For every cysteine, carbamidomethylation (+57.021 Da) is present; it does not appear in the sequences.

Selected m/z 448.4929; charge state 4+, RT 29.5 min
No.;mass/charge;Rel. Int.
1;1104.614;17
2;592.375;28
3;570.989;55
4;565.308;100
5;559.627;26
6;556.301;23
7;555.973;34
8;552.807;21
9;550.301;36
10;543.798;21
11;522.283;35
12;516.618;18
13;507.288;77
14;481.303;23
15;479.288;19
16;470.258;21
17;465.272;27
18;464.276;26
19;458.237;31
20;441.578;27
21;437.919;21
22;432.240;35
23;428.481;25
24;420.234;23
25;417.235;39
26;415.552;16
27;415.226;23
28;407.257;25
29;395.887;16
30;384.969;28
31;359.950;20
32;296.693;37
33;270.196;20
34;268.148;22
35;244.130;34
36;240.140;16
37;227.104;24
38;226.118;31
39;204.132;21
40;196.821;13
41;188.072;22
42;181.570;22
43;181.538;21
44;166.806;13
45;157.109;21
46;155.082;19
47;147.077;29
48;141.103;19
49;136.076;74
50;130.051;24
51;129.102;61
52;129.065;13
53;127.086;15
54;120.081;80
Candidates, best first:
#1 RLHGKTTYEKYLGPQ, 0.99
Chemical formula: C81H127N23O23
Calculated monoisotopic mass: 1789.9475 Da
Precursor mass error: -2.8 ppm
Matched intensity: 26%
Protein's organism: Homo sapiens
Precursor neutral mass: 1789.942 Da
Matched peaks:
y1: 147.077
y2: 244.130
b2: 270.196
b3: 407.257
b3 2+: 204.132
b4: 464.276
b5: 592.375
b5 2+: 296.693
b9 2+: 543.798
b13 3+: 516.618
y1-NH3: 130.051
y2-NH3: 227.104
b2-NH3 2+: 127.086
b8-H2O 2+: 470.258
Imm-Y: 136.076

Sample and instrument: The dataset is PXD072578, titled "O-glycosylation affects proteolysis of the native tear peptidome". Sample organism: Homo sapiens. Sample conditions: material: tear fluid; extract: endogenous peptides (10 kDa filtrate). The peptides went into the measurement without being digested by a protease. Acquisition details: instrument Orbitrap Eclipse, fragmentation HCD.